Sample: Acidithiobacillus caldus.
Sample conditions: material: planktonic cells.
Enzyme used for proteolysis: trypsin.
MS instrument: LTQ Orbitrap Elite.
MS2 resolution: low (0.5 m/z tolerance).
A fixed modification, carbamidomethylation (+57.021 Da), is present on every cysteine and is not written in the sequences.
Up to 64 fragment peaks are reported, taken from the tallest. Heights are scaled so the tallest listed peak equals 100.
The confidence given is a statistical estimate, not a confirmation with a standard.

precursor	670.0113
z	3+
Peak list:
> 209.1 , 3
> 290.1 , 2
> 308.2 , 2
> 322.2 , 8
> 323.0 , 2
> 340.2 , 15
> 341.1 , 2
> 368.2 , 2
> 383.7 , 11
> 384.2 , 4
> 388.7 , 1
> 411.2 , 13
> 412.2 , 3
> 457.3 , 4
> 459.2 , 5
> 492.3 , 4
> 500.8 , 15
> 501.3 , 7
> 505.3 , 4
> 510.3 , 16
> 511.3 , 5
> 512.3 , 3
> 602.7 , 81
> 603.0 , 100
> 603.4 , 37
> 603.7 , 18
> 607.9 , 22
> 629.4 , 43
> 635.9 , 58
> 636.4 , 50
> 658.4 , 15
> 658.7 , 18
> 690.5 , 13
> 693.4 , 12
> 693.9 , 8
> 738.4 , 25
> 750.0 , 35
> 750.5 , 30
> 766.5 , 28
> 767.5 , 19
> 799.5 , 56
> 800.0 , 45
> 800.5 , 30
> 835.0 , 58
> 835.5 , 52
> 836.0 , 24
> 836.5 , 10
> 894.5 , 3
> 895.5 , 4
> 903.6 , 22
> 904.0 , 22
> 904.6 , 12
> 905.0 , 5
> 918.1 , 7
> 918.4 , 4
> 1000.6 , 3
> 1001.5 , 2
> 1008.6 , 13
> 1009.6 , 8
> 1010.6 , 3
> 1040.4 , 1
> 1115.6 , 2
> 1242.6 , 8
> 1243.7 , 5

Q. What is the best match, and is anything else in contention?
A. AMHAVIDRNPHHGIHFR, confident

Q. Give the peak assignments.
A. 340.2 is b3, 383.7 is y6^2, 411.2 is b4, 412.2 is b4 M+1, 459.2 is y3, 500.8 is y8^2, 510.3 is b5, 511.3 is b5 M+1, 603.0 is y15^3, 629.4 is y5, 635.9 is y10^2, 690.5 is b12^2, 693.4 is y11^2, 738.4 is b7, 750.0 is y12^2, 766.5 is y6, 799.5 is y13^2, 835.0 is y14^2, 894.5 is b8, 903.6 is y7, 1000.6 is y8, 1001.5 is y8 M+1, 1008.6 is b9, 1009.6 is b9 M+1, 1242.6 is b11, 1243.7 is b11 M+1

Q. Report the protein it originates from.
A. Ribulose bisphosphate carboxylase large chain (cbbL, A0A1E7YS71), residues 288 to 304.

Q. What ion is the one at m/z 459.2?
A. At m/z 459.2: y3, corresponding to the last 3 residues (HFR), charge 1+.